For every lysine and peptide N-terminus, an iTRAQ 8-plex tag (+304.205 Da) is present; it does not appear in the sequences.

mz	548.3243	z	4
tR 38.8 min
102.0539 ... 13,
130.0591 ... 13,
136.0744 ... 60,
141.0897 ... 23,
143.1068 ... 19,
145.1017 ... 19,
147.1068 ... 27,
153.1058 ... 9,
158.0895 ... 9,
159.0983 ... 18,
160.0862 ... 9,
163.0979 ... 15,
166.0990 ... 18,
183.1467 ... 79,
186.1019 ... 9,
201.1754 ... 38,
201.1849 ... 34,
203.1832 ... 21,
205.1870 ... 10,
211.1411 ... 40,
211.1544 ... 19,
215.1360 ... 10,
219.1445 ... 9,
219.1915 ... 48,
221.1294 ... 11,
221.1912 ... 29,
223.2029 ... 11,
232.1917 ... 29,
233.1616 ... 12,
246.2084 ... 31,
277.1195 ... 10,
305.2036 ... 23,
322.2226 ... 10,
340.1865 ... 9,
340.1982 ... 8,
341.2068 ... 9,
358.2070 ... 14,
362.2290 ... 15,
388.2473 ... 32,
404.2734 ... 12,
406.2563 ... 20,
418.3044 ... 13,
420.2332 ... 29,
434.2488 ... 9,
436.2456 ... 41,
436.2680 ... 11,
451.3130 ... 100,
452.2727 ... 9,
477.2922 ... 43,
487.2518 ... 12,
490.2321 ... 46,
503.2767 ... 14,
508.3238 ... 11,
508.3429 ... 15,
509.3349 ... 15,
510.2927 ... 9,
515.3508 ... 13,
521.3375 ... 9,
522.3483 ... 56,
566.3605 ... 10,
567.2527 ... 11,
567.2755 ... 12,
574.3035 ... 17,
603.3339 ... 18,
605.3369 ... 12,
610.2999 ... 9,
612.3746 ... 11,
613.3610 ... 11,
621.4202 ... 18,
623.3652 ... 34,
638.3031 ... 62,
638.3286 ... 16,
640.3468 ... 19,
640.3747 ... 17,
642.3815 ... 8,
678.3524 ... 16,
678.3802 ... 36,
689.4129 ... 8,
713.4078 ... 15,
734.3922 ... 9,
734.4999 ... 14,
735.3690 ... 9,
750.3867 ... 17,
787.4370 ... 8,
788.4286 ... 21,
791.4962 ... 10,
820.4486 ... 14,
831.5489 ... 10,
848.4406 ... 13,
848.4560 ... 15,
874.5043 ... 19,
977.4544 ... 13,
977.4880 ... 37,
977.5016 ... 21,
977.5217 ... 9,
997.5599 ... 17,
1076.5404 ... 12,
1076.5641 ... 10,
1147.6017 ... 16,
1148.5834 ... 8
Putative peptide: DM(ox)APIEVAVLPLVAK, fairly high, 90%
Modifications: oxidation on M2
Elemental formula: C86[13C]14H172N22[15N]2O27S
Calculated mass: 2189.2955 Da
Protein: Glycine--tRNA ligase (glyS, A0A097QUV7)
Residues: 470-484
Species: Thermococcus eurythermalis
Observed mass: 2189.268 Da
Order taken from the database: V9-L10
Annotated peaks:
451.3130,y1+
522.3483,y2+
621.4202,y3+
734.4999,y4+
831.5489,y5+
420.2332,b1+
567.2755,b2+
638.3031,b3+
735.3690,b4+
848.4560,b5+
977.4880,b6+
1076.5641,b7+
1147.6017,b8+
503.2767,b2-CH4SO+
820.4486,a5+
102.0539,immonium E

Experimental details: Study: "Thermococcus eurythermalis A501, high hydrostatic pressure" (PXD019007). The sample derives from Thermococcus eurythermalis. Recorded for this sample: strain: A501; material: cells; medium: Thermococcales rich medium; genome: CP008887-CP008888. Cleaved with trypsin. The instrument used was TripleTOF 5600.